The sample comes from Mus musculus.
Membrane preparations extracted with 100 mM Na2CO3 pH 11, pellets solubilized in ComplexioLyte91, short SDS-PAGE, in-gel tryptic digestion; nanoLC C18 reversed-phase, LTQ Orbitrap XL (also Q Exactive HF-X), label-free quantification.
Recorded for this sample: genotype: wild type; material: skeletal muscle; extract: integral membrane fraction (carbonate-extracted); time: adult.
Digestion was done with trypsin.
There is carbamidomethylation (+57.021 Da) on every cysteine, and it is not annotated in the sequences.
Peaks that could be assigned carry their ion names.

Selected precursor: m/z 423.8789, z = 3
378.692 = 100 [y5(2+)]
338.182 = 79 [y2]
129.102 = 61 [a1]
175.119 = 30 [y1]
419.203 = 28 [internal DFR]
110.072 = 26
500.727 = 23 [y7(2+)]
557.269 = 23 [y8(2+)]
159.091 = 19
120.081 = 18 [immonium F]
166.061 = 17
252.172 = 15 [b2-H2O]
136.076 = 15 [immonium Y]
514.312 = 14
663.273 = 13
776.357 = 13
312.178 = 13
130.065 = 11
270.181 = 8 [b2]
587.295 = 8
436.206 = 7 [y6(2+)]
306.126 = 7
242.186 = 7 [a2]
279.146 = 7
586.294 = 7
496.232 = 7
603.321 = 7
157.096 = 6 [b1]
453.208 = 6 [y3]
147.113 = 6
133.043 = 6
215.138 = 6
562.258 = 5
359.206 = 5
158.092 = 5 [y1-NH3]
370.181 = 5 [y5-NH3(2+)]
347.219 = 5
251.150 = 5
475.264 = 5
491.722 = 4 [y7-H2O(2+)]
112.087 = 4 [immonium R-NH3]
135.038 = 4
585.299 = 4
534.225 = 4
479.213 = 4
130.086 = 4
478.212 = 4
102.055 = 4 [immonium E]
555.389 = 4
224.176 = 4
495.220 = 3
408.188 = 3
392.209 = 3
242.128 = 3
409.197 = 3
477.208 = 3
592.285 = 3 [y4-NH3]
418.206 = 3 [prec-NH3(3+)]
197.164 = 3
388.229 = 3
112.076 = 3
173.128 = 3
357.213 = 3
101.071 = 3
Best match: (fo)-KLEDFRDYR, moderate, 65% / K(fo)LEDFRDYR, very low, 25%